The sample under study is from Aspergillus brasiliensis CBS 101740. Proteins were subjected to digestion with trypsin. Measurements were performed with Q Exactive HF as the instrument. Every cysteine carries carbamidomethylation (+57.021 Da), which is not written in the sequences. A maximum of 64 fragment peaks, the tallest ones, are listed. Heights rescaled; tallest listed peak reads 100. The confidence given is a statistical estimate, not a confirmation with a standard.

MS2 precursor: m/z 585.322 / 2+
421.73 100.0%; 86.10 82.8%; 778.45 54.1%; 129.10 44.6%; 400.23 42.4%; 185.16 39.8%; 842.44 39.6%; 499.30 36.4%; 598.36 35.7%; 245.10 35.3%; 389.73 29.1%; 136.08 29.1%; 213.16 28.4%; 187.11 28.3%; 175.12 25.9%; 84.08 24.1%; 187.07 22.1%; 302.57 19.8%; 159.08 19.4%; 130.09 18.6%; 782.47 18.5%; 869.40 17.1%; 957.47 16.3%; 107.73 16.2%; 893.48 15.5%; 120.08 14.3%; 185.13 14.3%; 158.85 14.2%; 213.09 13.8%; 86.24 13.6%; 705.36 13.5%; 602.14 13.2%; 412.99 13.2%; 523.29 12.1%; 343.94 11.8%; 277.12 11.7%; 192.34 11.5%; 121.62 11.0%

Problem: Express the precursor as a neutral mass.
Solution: Mass (neutral) 1168.629 Da, computed as (m/z − 1.00728) × 2.

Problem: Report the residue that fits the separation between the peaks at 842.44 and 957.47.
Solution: Taking the difference yields 115.03, in agreement with aspartate (D), residue mass 115.03.

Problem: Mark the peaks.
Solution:
m/z 175.12: y(1)
m/z 400.23: y(4)
m/z 499.30: y(5)
m/z 598.36: y(6)
m/z 842.44: y(8)
m/z 421.73: y(8)++
m/z 957.47: y(9)
m/z 213.16: b(2)
m/z 778.45: y(8)-CH4SO
m/z 389.73: y(8)-CH4SO++
m/z 893.48: y(9)-CH4SO
m/z 185.16: a(2)
m/z 213.09: int. DP
m/z 245.10: int. PM[+15.9949]
m/z 86.10: immonium L/I

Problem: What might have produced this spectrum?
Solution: VLDPM[+15.9949]VVGPAR 0.99

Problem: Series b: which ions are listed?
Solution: b2.

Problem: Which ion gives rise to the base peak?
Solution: The peak at m/z 421.73 comes from y(8)++, that is, the last 8 residues (PMVVGPAR), charge 2+.

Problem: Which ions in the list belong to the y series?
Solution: y1, y4, y5, y6, y8 and y9.

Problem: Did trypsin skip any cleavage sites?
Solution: No.